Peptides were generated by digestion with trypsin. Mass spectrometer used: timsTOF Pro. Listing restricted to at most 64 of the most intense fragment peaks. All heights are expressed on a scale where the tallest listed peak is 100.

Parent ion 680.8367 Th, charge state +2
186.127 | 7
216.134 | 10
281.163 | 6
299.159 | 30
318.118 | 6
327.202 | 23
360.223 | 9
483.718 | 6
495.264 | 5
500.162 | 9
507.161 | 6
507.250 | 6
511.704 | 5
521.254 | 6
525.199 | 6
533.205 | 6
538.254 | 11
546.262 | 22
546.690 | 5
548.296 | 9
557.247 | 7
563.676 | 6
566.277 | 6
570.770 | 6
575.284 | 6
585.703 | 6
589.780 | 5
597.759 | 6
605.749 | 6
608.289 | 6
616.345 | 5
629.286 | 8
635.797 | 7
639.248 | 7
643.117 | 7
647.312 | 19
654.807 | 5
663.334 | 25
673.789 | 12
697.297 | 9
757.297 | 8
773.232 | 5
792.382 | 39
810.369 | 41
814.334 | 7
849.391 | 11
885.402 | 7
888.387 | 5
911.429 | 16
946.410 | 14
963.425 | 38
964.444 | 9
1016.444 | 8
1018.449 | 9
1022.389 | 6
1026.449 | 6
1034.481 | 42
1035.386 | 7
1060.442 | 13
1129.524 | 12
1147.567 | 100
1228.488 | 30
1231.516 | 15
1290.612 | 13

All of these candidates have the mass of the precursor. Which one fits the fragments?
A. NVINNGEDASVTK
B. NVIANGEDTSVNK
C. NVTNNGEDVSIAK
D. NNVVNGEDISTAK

It's B: NVIANGEDTSVNK. Matched b and y ions stand at 3 for A, 9 for B, 1 for C and 0 for D.

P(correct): 99%
Annotated peaks: a2 at 186.127, b3 at 327.202, y3 at 360.223, b5-NH3 at 495.264, y5 at 548.296, y6 at 663.334, y7 at 792.382, y8 at 849.391, y9-NH3 at 946.410, y9 at 963.425, y10 at 1034.481, y11 at 1147.567